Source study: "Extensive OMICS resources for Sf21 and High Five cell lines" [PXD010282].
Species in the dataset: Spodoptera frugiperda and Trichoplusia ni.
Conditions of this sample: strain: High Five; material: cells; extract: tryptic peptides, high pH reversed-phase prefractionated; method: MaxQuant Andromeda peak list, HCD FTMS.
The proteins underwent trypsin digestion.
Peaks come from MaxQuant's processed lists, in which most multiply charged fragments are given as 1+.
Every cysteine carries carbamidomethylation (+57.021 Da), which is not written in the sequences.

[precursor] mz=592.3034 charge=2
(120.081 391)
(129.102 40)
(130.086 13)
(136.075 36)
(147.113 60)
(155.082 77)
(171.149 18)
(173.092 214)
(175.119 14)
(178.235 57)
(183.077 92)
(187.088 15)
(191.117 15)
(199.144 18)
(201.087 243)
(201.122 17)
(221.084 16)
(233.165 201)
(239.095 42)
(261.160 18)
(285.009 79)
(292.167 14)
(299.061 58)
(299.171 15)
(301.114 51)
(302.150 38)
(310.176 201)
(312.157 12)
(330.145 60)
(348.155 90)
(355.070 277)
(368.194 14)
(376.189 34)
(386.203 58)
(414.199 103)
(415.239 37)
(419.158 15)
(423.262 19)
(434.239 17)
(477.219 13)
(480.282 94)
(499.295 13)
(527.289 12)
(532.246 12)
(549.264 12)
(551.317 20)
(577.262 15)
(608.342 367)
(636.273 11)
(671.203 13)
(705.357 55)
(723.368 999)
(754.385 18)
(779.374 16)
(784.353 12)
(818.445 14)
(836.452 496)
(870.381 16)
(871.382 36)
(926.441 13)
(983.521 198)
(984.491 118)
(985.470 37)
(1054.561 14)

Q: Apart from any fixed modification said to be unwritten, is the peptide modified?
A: No, none to report.

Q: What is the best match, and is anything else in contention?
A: EAFIDGAGLYK - firm, 99%

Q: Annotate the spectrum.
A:
120.081 F immonium
129.102 y1-H2O
130.086 y1-NH3
136.075 Y immonium
147.113 y1
173.092 a2
183.077 b2-H2O
201.087 b2
233.165 int. FI-CO
261.160 int. FI
292.167 y2-H2O
299.171 int. GAGL
301.114 int. DGAG
310.176 y2
330.145 b3-H2O
348.155 b3
376.189 int. FID
423.262 y3
480.282 y4
551.317 y5
608.342 y6
705.357 y7-H2O
723.368 y7
818.445 y8-H2O
836.452 y8
983.521 y9
1054.561 y10